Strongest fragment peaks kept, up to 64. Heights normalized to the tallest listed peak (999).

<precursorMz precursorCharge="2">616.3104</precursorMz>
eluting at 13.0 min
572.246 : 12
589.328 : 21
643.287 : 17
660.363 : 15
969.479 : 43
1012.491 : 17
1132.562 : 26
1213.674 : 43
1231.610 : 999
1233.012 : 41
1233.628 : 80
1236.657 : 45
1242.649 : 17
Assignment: VYDGHAGSQVAK, 90%
Modified residues: none | Chemical formula: C53H82N16O18 | Calculated mass: 1230.5993 Da | Explained intensity: 82% | Bonds covered: 4 of 11 | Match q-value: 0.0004 | From protein: Protein phosphatase 1A (PPM1A, P35813) | Residues: 58-69 | Neutral mass: 1230.606 Da | Stretches of unproven order: D3-H5, G7-K12
Annotation:
572.246 : 12 <b5>
589.328 : 21 <y6>
643.287 : 17 <b6>
660.363 : 15 <y7>
969.479 : 43 <y10>
1012.491 : 17 <none>
1132.562 : 26 <y11>
1213.674 : 43 <none>
1231.610 : 999 <precursor>
1233.012 : 41 <none>
1233.628 : 80 <none>
1236.657 : 45 <none>
1242.649 : 17 <none>

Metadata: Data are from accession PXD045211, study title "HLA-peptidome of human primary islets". In terms of species, the sample is from Homo sapiens. Recorded for this sample: material: pancreatic islets; clinical group: non-diabetic donor; treatment: none (untreated); extract: HLA class I-bound peptides (W6/32 immunoprecipitation). Measurement was carried out with no protease digestion. Mass spectrometer: timsTOF SCP.